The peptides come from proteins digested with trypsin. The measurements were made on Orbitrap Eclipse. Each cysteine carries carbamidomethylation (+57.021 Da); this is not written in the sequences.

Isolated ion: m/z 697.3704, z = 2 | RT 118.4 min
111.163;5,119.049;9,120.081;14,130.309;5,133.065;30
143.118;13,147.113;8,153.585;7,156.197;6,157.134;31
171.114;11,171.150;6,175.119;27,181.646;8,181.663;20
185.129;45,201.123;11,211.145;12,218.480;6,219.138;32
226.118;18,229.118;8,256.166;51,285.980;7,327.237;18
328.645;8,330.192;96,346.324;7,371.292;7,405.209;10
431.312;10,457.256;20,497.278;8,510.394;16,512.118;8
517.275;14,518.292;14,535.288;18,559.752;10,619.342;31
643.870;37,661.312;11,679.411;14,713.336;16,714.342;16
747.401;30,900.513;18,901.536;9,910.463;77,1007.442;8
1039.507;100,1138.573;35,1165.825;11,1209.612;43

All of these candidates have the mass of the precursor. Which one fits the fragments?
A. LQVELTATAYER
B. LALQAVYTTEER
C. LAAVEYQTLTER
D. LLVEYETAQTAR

Answer: C

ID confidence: 99%
Peak assignments: 175.119 = y1, 405.209 = y3, 518.292 = y4, 619.342 = y5, 747.401 = y6, 910.463 = y7, 1039.507 = y8, 1138.573 = y9, 1209.612 = y10, 185.129 = b2, 256.166 = b3, 157.134 = a2, 143.118 = internal AV-28, 171.114 = internal AV, 201.123 = internal VE-28, 229.118 = internal VE